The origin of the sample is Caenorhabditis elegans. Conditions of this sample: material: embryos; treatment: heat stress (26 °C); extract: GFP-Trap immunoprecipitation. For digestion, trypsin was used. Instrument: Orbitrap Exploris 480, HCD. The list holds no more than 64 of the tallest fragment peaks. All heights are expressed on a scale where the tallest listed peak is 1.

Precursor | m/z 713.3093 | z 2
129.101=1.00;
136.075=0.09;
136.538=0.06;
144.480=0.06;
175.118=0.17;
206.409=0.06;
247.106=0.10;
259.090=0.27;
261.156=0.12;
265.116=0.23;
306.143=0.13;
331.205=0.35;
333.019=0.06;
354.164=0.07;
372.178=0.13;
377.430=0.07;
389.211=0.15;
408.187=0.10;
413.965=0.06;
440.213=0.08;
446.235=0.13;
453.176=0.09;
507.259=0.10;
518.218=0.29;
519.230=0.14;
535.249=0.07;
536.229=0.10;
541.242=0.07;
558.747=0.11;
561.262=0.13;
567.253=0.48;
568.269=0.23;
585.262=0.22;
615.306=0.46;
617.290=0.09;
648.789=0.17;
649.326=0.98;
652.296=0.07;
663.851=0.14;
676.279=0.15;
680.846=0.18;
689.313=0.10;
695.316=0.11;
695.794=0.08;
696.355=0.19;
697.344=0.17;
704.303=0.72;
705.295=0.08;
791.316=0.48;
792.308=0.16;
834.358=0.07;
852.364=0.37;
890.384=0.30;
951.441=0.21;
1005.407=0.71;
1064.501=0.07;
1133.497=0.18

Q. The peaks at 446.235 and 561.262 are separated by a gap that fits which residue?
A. A residue mass of 115.027, that of aspartate (D), matches the observed gap of 115.027.

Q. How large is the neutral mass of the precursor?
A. 1424.604 Da. Working: subtract the proton mass 1.00728 from the m/z, then multiply by 2.

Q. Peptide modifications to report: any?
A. Nope.

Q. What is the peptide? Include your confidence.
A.
#1 EYKDVDDDDGVR (confident, 99%)

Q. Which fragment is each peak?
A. precursor-H2O 2+ 704.303, y9 1005.407, y10 2+ 567.253, y7 791.316, y3 331.205, y8 890.384, b4-H2O 518.218, a2 265.116, y10 1133.497, y11 2+ 648.789, y1 175.118, y6 676.279, y4 446.235, y5 561.262, y10-NH3 2+ 558.747, b4 536.229, b5-H2O 617.290, Imm-Y 136.075

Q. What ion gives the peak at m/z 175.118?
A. m/z 175.118 is assigned as y1, that is, the last residue (R), charge 1+.

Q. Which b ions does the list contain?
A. b4.